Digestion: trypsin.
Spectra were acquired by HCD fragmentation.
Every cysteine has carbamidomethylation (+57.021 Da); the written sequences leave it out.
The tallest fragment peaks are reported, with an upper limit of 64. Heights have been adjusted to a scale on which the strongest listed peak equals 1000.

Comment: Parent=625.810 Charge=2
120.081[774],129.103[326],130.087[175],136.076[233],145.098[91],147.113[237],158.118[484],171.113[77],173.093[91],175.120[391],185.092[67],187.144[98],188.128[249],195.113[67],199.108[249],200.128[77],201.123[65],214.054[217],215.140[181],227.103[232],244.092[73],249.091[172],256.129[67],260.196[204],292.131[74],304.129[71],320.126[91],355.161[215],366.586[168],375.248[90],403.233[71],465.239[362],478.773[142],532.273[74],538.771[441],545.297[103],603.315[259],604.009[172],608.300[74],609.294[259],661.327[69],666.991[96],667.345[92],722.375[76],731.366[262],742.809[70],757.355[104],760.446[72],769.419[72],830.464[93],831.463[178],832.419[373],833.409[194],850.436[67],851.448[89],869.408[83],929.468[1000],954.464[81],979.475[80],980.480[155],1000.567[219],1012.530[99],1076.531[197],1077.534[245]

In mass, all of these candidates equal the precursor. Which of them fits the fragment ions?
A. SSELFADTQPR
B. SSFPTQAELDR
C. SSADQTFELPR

It's B: SSFPTQAELDR. Matching the b and y ions to the spectrum gives 3 for A, 10 for B and 3 for C.

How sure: 99%
Ion assignments: 929.47 (y(8)) | 120.08 (imm F) | 538.77 (y(9)²⁺) | 175.12 (y(1)) | 832.42 (y(7)) | 465.24 (y(8)²⁺) | 731.37 (y(6)) | 603.32 (y(5)) | 1077.53 (y(9) 13C) | 1076.53 (y(9)) | 532.27 (y(4)) | 403.23 (y(3)) | 304.13 (b(3)-H2O)